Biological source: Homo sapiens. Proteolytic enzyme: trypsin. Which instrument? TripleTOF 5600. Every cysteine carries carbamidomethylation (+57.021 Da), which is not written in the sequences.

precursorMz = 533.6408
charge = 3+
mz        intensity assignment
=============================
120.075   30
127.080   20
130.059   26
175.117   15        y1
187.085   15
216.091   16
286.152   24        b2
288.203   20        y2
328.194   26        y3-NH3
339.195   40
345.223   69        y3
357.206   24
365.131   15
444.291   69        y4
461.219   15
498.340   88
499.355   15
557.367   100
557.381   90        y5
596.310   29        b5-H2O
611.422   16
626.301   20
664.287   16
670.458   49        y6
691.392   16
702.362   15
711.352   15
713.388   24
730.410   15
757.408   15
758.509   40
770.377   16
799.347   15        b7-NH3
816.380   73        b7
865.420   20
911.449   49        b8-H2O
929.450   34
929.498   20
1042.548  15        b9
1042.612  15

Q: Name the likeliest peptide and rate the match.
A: VWINTSDIILVGLR
Reliability: 99%

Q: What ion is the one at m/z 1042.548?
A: Ion: b9. m/z: 1042.548. Corresponds to the first 9 residues (VWINTSDII), charge 1+.

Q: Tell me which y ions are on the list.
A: y1, y2, y3, y4, y5 and y6.